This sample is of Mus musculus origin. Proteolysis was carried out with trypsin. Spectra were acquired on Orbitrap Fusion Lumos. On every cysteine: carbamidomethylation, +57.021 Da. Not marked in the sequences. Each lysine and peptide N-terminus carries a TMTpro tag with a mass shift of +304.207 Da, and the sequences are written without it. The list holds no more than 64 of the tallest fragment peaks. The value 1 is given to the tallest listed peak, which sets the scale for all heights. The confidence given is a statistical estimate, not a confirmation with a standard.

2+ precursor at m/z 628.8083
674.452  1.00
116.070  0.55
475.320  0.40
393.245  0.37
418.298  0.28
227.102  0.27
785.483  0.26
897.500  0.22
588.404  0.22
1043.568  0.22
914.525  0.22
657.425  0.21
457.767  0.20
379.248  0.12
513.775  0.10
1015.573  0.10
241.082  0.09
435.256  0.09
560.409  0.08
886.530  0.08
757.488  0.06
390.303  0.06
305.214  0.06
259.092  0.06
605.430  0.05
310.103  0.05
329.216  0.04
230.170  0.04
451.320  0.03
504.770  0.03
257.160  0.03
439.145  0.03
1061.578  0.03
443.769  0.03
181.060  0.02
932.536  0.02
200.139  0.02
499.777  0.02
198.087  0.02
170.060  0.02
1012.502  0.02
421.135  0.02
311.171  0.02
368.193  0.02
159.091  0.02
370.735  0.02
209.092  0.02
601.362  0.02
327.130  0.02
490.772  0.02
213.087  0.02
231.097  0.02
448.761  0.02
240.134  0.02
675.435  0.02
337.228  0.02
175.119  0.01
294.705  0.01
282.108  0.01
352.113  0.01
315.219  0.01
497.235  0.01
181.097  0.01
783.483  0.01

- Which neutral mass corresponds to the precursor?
  Taking the proton mass 1.00728 off the m/z and then multiplying by 2 gives 1255.602 Da.

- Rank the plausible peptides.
  #1 LGLS[+79.9663]QEEP: 0.99

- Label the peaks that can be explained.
  116.070,y1
227.102,y2-H2O
231.097,int(EE-CO)
241.082,int(EE-H2O)
259.092,int(EE)
305.214,cleaved tag
390.303,a1
418.298,b1
475.320,b2
560.409,a3
588.404,b3
657.425,b4-H3PO4
785.483,b5-H3PO4
914.525,b6-H3PO4
1012.502,b6
1043.568,b7-H3PO4

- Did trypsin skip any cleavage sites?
  None present.

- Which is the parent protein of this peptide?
  Maspardin (Spg21, Q9CQC8), residues 301 to 308.

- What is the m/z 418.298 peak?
  The peak at m/z 418.298 is assigned to b1, which represents the first residue (L), charge 1+.

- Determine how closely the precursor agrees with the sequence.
  The calculated m/z equals 628.8084; accordingly, the error equals -0.1 ppm.